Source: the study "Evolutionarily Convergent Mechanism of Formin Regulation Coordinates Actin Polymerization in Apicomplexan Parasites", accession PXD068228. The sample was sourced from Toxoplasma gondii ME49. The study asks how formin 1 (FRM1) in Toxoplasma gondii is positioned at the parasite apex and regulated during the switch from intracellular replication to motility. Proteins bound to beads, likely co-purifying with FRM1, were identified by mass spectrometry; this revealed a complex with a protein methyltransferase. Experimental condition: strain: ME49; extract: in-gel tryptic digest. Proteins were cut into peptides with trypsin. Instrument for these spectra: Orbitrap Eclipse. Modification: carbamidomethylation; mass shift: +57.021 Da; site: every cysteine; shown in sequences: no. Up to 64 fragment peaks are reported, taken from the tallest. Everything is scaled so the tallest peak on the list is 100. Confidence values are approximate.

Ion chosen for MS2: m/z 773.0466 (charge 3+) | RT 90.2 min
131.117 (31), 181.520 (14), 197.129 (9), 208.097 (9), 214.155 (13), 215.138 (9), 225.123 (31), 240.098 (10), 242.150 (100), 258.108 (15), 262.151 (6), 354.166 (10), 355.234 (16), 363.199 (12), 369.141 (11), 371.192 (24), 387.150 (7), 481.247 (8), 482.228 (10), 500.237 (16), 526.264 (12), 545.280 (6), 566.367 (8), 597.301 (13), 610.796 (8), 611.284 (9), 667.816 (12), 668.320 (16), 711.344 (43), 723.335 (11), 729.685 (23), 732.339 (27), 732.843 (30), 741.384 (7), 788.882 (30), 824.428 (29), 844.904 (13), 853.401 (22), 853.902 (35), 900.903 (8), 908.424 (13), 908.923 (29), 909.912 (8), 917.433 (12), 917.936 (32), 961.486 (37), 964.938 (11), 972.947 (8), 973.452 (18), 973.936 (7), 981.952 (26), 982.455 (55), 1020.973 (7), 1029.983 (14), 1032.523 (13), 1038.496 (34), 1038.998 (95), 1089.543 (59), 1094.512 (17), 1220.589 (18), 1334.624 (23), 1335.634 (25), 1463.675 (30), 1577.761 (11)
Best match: IQLEQEIENMGAHLNAYTSR, probability 99%
PTMs: none
Monoisotopic mass: 2316.1168 Da
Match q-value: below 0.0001
Source protein: Peptidase M16 family potein, putative (TGME49_236210, A0A125YS93)
Observed mass: 2316.118 Da
Order not fixed by the main ion series: I1-Q2, S19-R20
Identified fragments: 242.150: b2, 1089.543: y10, 982.455: y17^2 13C, 711.344: y6, 961.486: y8, 853.902: y15^2 13C, 1038.496: y18^2, 225.123: b2-NH3, 788.882: y14^2, 1463.675: y13, 732.843: y13^2 13C, 908.923: y16-NH3^2, 824.428: y7, 732.339: y13^2, 981.952: y17^2, 1335.634: y12 13C, 371.192: internal-QLE, 1334.624: y12, 853.401: y15^2, 1220.589: y11, 973.452: y17-H2O^2 13C, 355.234: b3, 668.320: y12^2 13C, 500.237: internal-LEQE, 258.108: internal-EQ, 1029.983: y18-NH3^2, 1032.523: y9, 597.301: y5, 214.155: a2, 908.424: y16-H2O^2, 363.199: y3, 667.816: y12^2, 917.433: y16^2, 526.264: y4, 723.335: y13-H2O^2, 369.141: internal-EQE-H2O, 240.098: internal-EQ-H2O, 972.947: y17-H2O^2, 610.796: y11^2, 481.247: y8^2, 741.384: b6, 387.150: internal-EQE, 545.280: y10^2, 262.151: y2